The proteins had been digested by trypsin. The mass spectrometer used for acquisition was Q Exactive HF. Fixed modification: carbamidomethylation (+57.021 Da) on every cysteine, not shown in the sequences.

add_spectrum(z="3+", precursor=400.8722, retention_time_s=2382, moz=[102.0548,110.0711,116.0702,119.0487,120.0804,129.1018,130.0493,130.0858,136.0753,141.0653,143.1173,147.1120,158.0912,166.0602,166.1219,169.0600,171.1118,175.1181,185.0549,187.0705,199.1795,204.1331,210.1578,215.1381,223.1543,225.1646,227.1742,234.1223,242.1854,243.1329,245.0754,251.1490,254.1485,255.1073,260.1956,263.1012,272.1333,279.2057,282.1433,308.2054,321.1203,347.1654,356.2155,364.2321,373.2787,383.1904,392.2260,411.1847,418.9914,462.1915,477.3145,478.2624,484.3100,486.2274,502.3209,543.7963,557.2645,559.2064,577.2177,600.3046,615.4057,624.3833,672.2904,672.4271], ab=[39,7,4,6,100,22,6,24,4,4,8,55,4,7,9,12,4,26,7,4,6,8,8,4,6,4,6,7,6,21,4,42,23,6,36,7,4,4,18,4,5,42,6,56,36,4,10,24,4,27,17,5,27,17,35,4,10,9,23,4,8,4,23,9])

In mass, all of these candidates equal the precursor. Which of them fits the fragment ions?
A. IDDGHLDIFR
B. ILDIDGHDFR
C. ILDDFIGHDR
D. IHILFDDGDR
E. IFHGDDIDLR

D, sequence IHILFDDGDR.

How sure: 99%
Explained peaks:
Imm-H	110.0711
Imm-F	120.0804
y1-NH3	158.0912
y1	175.1181
a2	223.1543
b2	251.1490
y2-H2O	272.1333
y3	347.1654
b3	364.2321
y4	462.1915
b4	477.3145
y5-H2O	559.2064
y5	577.2177
b5	624.3833